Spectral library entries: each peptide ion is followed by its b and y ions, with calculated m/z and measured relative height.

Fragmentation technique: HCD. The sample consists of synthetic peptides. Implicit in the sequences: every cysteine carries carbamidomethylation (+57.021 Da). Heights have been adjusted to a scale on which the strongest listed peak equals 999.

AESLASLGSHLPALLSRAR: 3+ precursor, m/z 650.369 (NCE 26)
175.119 40 y1
201.087 230 b2
288.119 180 b3
401.203 50 b4
442.277 80 y8^2
472.240 80 b5
477.238 10 b10^2
498.819 20 y9^2
559.272 20 b6
567.349 50 y10^2
610.865 100 y11^2
617.825 20 b13^2
639.375 709 y12^2
672.356 40 b7
695.917 280 y13^2
729.378 40 b8
739.434 969 y14^2
774.952 999 y15^2
831.494 160 y16^2
875.010 569 y17^2

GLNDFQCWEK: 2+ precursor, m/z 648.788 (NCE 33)
147.113 390 y1
171.113 559 b2
276.155 260 y2
285.156 150 b3
375.666 20 y5^2
400.183 160 b4
449.200 40 y6^2
462.235 500 y3
547.251 50 b5
563.735 30 y8^2
622.265 999 y4
675.310 10 b6
750.324 599 y5
897.392 799 y6
1012.419 639 y7
1126.462 789 y8

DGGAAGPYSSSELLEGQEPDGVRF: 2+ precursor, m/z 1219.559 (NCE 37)
173.056 60 b2
230.077 280 b3
301.114 160 b4
322.187 90 y2
372.151 50 b5
421.256 30 y3
429.173 80 b6
478.277 999 y4
593.304 60 y5
689.289 30 b8
690.357 579 y6
776.321 30 b9
819.400 130 y7
947.458 60 y8
1004.480 460 y9
1005.476 80 y18^2
1133.522 220 y10
1246.606 160 y11
1359.690 80 y12
1488.733 20 y13
1575.765 20 y14

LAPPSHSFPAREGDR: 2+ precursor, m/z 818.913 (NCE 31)
175.119 363 y1
347.167 91 y3
726.853 999 y13^2
762.371 91 y14^2
1462.707 227 b14

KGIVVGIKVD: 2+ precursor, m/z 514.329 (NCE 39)
134.045 130 y1
186.124 217 b2
233.113 434 y2
299.208 565 b3
361.208 695 y3
398.276 999 b4
447.810 130 b9^2
474.292 87 y4
497.345 521 b5
531.314 217 y5
554.366 521 b6
630.382 217 y6
667.450 869 b7
729.451 130 y7
795.545 217 b8
899.556 87 y9

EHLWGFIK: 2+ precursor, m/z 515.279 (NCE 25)
147.113 320 y1
260.197 110 y2
267.109 669 b2
380.193 320 b3
407.265 40 y3
450.758 470 y7^2
464.287 400 y4
566.272 40 b4
623.294 30 b5
650.366 799 y5
763.450 999 y6
770.362 170 b6
883.446 100 b7

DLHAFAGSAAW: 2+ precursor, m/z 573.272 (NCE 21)
205.097 939 y1
276.134 320 y2
347.171 30 y3
366.177 20 b3
400.190 20 b8^2
435.709 180 b9^2
437.214 30 b4
471.227 130 b10^2
491.225 10 y5
562.262 20 y6
584.283 50 b5
655.320 60 b6
712.341 40 b7
799.373 90 b8
870.410 260 b9
941.448 999 b10

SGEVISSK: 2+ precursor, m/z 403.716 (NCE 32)
145.061 519 b2
147.113 659 y1
234.145 390 y2
274.103 539 b3
321.177 999 y3
434.261 619 y4
533.329 509 y5
662.372 270 y6
719.393 270 y7

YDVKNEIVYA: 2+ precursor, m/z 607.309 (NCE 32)
253.118 999 y2
279.098 130 b2
352.187 30 y3
375.177 60 b6^2
378.166 70 b3
431.719 30 b7^2
506.261 70 b4
620.304 60 b5
749.346 500 b6
836.451 30 y7
862.430 440 b7
961.499 370 b8

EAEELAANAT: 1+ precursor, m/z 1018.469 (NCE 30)
201.087 541 b2
330.130 770 b3
459.172 531 b4
572.256 593 b5
643.293 603 b6
899.411 999 b9

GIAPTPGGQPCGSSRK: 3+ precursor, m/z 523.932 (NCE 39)
147.113 150 y1
171.113 799 b2
242.150 90 b3
303.214 20 y2
347.669 20 y6^2
390.246 30 y3
396.195 260 y7^2
460.224 20 y8^2
477.278 30 y4
488.735 40 y9^2
517.246 110 y10^2
534.299 270 y5
565.772 749 y11^2
616.296 100 y12^2
664.822 20 y13^2
694.330 190 y6
700.341 40 y14^2
791.383 999 y7
919.441 30 y8
976.463 80 y9
1033.484 170 y10
1130.537 220 y11
1231.585 20 y12

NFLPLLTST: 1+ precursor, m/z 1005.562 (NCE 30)
207.098 90 y2
262.119 549 b2
375.203 999 b3
421.229 130 y4
472.255 160 b4
585.340 260 b5
631.366 729 y6
698.424 150 b6
744.450 110 y7

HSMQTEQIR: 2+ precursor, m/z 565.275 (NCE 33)
175.119 230 y1
225.098 669 b2
288.203 20 y2
356.139 50 b3
416.262 80 y3
484.197 60 b4
545.304 60 y4
585.245 30 b5
646.352 190 y5
714.288 30 b6
774.410 230 y6
842.346 50 b7
905.451 759 y7
955.430 30 b8
992.483 999 y8